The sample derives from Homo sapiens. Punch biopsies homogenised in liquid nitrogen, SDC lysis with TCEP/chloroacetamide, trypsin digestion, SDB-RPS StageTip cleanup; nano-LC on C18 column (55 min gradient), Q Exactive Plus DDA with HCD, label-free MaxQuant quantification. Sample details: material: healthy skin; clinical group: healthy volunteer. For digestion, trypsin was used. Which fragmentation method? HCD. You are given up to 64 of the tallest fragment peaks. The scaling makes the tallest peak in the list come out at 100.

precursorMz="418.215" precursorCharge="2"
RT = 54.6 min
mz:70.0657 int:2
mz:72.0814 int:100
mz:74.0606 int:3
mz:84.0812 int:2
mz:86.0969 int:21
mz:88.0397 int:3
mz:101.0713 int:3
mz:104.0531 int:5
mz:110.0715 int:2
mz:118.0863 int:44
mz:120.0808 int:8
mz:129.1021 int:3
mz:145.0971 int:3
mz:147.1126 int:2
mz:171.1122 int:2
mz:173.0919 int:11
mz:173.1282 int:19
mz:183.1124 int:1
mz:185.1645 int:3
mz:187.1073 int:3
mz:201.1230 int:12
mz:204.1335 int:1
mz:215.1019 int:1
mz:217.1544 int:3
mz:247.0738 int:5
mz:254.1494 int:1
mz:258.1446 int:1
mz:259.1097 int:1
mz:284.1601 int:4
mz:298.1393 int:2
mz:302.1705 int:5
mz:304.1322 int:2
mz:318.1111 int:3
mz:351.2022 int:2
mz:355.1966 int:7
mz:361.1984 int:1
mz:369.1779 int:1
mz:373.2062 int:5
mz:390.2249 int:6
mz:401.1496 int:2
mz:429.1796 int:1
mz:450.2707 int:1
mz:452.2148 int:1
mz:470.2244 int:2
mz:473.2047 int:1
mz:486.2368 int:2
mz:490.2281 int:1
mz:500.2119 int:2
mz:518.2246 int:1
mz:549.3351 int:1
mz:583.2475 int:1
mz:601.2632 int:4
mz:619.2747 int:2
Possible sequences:
* TVTAMDVV: 95%
PTMs: none
Calculated mass: 834.4157 Da
Matched intensity: 76%
Cleavages seen: 5 of 7
From protein: Histone H4 (H4C1, P62805)
Protein positions: 81-88
Species: Homo sapiens
Neutral mass: 834.415 Da
Peak labels:
118.0863  y1
217.1544  y2
201.1230  b2
302.1705  b3
373.2062  b4
619.2747  b6
183.1124  b2-H2O
284.1601  b3-H2O
355.1966  b4-H2O
486.2368  b5-H2O
601.2632  b6-H2O
74.0606  a1
173.1282  a2
145.0971  int TA-CO
173.0919  int TA
187.1073  int DV-CO
215.1019  int DV
247.0738  int MD
304.1322  int TAM
318.1111  int AMD
72.0814  V immonium
88.0397  D immonium
104.0531  M immonium